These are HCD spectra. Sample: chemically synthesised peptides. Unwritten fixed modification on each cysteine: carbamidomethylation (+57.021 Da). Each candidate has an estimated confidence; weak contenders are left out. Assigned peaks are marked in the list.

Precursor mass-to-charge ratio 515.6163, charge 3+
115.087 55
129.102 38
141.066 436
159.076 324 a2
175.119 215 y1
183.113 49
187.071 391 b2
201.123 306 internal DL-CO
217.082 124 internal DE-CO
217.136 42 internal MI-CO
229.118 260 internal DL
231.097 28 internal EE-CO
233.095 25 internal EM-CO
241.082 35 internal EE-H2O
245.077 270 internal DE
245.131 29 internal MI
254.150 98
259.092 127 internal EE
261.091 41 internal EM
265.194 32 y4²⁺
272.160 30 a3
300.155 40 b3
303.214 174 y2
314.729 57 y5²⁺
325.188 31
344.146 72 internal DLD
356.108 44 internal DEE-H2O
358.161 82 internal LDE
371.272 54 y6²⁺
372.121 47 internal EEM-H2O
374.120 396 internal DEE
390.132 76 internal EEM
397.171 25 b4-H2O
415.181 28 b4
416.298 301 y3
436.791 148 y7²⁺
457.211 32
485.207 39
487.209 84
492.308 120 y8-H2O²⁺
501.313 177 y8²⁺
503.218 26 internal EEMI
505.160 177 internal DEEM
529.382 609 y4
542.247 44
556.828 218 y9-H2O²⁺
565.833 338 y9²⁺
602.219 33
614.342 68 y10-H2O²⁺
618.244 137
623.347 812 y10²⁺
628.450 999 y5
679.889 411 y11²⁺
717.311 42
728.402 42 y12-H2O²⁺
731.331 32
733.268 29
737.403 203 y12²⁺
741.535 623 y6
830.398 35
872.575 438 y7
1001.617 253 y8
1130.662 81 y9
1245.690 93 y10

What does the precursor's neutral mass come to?
The neutral mass is 1543.827 Da, from (m/z − 1.00728) × 3.

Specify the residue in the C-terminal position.
That is arginine (R).

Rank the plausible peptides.
ADLDEEMIVLLKR
ID confidence: 0.99
Other possibilities: none